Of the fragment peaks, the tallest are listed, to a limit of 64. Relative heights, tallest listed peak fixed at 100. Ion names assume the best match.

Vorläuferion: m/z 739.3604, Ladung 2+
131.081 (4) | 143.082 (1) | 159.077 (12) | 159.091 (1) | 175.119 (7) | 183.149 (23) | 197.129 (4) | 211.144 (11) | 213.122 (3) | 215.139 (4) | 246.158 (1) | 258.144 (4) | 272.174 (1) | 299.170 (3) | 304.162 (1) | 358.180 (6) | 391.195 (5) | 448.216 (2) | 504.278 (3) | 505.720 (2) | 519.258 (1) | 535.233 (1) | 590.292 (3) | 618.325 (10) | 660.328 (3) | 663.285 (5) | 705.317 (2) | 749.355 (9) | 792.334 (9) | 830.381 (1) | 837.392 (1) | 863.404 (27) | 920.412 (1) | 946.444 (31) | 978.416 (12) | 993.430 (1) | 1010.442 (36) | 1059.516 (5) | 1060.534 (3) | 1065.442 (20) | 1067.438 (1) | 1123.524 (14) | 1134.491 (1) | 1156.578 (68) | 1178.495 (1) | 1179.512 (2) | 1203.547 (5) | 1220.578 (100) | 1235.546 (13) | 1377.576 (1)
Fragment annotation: 175.12 is y1 | 304.16 is y2 | 391.20 is y3 | 504.28 is y4 | 618.33 is y5 | 749.36 is y6 | 863.40 is y7 | 1010.44 is y8 | 505.72 is y8²⁺ | 1123.52 is y9 | 1220.58 is y10 | 660.33 is y11²⁺ | 159.08 is b2 | 258.14 is b3 | 946.44 is y8-CH4SO | 1156.58 is y10-CH4SO | 1203.55 is y10-NH3 | 131.08 is a2 | 183.15 is int. PI-CO | 197.13 is int. VP | 211.14 is int. PI | 358.18 is int. PIM[+15.9949]
Proposed sequence: SAVPIM[+15.9949]NMNLSER (99%)
Modifications: oxidation on M6; Molecular formula: C60H104N18O21S2; Intensity explained: 79%; Bond coverage: 11 of 12; From protein: mRNA export factor (LOC113494401, A0A7E5VJP8); Precursor neutral mass: 1476.706 Da

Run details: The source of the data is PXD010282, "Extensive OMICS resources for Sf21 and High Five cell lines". Species listed for the study: Spodoptera frugiperda and Trichoplusia ni. Experimental condition: strain: High Five; material: cells; extract: tryptic peptides, high pH reversed-phase prefractionated; method: MaxQuant Andromeda peak list, HCD FTMS. The digesting enzyme was trypsin. Fragment m/z values are singly charged equivalents where a charge could be assigned, and as recorded otherwise.